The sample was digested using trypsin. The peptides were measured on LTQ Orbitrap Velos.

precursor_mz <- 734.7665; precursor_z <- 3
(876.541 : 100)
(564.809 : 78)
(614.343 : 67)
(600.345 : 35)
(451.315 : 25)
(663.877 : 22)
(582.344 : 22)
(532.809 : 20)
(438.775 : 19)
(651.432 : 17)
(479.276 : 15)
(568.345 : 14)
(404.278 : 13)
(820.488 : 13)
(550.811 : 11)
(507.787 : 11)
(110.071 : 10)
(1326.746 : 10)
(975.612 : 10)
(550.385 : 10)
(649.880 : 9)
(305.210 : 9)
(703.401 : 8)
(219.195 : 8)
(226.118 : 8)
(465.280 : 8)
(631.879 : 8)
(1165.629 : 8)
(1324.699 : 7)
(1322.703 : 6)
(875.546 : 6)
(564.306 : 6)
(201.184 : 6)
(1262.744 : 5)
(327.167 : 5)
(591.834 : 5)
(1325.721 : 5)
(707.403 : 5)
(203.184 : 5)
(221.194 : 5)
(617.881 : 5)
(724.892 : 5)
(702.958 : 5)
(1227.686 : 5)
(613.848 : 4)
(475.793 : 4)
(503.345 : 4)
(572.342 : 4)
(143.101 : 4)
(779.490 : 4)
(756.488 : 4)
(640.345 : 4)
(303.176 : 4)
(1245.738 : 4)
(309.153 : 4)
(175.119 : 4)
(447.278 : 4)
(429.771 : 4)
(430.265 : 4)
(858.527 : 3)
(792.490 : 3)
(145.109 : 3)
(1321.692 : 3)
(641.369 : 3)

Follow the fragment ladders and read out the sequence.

Precursor neutral mass is 2201.278 Da (m/z 734.7665, charge state 3+).

From the C-terminus, the y series, with water plus one proton (19.018) as its origin:
y1 451.315: +432.297 = K(+304.21)
y2 550.385: +99.070 = V
y3 651.432: +101.047 = T
y4 779.490: +128.058 = Q
y5 876.541: +97.051 = P
y6 975.612: +99.071 = V
y(n) 1245.738: +270.126 = a gap that fits N + R (order open)
What is left from the last y ion to MH+: 956.55 = a gap that this step does not resolve

The b-ion series, read from the N-terminus, with a start of 1.007 (one proton):
b1 404.278: +403.271 = V with the terminal +304.21
b2 503.345: +99.067 = V
b4 707.403: +204.058 = a gap that fits G + M(+15.99) (order open)
b5 820.488: +113.085 = L/I
b(n) 1227.686: +407.198 = a gap that this step does not resolve
b(n) 1326.746: +99.060 = V

Given the precursor mass, the b ion at 820.488 and the y ion at 1245.738 break bonds that are 137.07 apart: H

So far the sequence reads [iTRAQ8plex]-VV<204.058>LH<270.126>VPQTVK[iTRAQ8plex], with masses in place of the unread parts. Any L could be I.

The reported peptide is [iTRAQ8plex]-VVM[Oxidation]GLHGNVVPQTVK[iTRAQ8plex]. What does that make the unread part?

204.058 = M[Oxidation]G (calculated 204.057)
270.126 = GNV (calculated 270.133)
Its calculated mass is 2201.282 Da, and the precursor gives 2201.278.

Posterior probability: 99%
Matched peaks: 110.071: immonium H, 226.118: internal-PQ, 305.210: tag ion, 309.153: internal-PQT-H2O, 327.167: internal-PQT, 404.278: b(1), 429.771: y(5)-H2O++, 430.265: y(5)-NH3++, 438.775: y(5)++, 451.315: y(1), 479.276: b(6)++, 503.345: b(2), 507.787: b(7)++, 550.385: y(2), 564.809: b(8)++, 600.345: y(14)+++, 614.343: b(9)++, 651.432: y(3), 663.877: b(10)++, 703.401: b(11)-H2O++, 707.403: b(4), 756.488: b(5)-CH4SO, 779.490: y(4), 792.490: a(5), 820.488: b(5), 858.527: y(5)-H2O, 876.541: y(5), 975.612: y(6), 1227.686: b(9), 1245.738: y(9), 1262.744: b(10)-CH4SO, 1326.746: b(10)